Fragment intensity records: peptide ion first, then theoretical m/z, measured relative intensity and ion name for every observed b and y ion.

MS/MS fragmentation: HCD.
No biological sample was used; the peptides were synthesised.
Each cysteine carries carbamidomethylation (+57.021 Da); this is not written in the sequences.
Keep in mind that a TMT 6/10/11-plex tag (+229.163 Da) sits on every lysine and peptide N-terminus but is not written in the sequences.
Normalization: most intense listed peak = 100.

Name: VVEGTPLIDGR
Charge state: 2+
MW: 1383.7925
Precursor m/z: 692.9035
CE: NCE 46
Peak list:
175.119,21(y_1) 232.140,100(y_2) 329.239,42(b_1) 347.167,6(y_3) 428.307,17(b_2) 460.251,2(y_4)
557.350,16(b_3) 614.371,19(b_4) 670.388,6(y_6) 715.419,16(b_5) 828.457,4(y_8) 925.556,1(b_7)
1056.568,1(y_10)
//

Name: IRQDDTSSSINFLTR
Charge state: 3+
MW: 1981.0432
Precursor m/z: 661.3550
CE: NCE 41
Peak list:
175.119,70(y_1) 250.181,20(b_2++) 276.167,17(y_2) 314.211,7(b_3++) 343.254,20(b_1) 371.724,86(b_4++)
389.251,16(y_3) 429.238,100(b_5++) 479.761,8(b_6++) 499.355,11(b_2) 523.277,12(b_7++) 536.319,21(y_4)
566.793,19(b_8++) 610.309,48(b_9++) 627.414,1(b_3) 650.362,46(y_5) 666.852,15(b_10++) 723.873,44(b_11++)
742.441,7(b_4) 763.446,17(y_6) 797.407,4(b_12++) 820.405,1(y_14++) 850.478,21(y_7) 857.468,12(b_5)
904.473,4(b_14++) 937.510,21(y_8) 958.516,2(b_6) 1024.542,16(y_9) 1045.548,2(b_7) 1125.590,25(y_10)
1132.580,2(b_8) 1219.612,7(b_9) 1240.617,10(y_11) 1332.696,1(b_10) 1355.644,3(y_12) 1446.739,3(b_11)
1483.702,2(y_13)
//

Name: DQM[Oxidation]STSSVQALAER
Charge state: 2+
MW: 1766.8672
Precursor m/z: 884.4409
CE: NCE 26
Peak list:
175.119,90(y_1) 304.162,10(y_2) 345.197,100(b_1) 375.199,25(y_3) 473.256,26(b_2) 488.283,12(y_4)
559.320,13(y_5) 620.291,22(b_3) 687.378,19(y_6) 707.323,17(b_4) 786.447,13(y_7) 808.371,17(b_5)
873.479,17(y_8) 895.403,18(b_6) 960.511,29(y_9) 1061.559,32(y_10) 1148.591,26(y_11) 1209.562,19(b_9)
1280.599,17(b_10) 1393.683,20(b_11) 1423.685,43(y_13) 1593.763,35(b_13)
//

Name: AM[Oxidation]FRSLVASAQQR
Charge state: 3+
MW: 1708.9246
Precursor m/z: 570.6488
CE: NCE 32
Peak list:
175.119,67(y_1) 589.305,67(y_5) 604.837,33(b_9++) 631.852,33(y_11++) 640.355,67(b_10++) 660.342,100(y_6)
704.384,67(b_11++) 759.411,67(y_7) 872.495,33(y_8) 959.527,33(y_9)
//

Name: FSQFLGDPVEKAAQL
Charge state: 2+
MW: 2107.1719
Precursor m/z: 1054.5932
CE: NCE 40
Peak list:
377.239,71(b_1) 464.271,54(b_2) 592.329,99(b_3) 685.398,3(y_11++) 739.398,74(b_4) 759.493,22(y_5)
852.482,27(b_5) 853.980,12(b_11++) 888.535,15(y_6) 889.498,11(b_12++) 909.503,16(b_6) 925.017,4(b_13++)
987.604,3(y_7) 1024.530,100(b_7) 1084.656,39(y_8) 1121.583,3(b_8) 1199.683,3(y_9) 1220.651,5(b_9)
1256.705,4(y_10) 1349.694,4(b_10) 1369.789,2(y_11)
//

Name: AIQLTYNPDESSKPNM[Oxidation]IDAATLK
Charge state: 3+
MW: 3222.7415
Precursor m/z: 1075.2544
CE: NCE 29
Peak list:
301.207,80(b_1) 376.276,80(y_1) 414.291,70(b_2) 489.360,30(y_2) 542.350,100(b_3) 590.407,40(y_3)
655.434,60(b_4) 732.482,100(y_5) 756.482,60(b_5) 847.509,40(y_6) 919.545,40(b_6) 953.520,60(b_13++)
960.593,10(y_7) 990.048,20(y_14++) 1033.588,80(b_7) 1096.088,20(y_16++) 1130.641,20(b_8) 1245.668,30(b_9)
1318.724,40(y_10) 1374.710,30(b_10)
//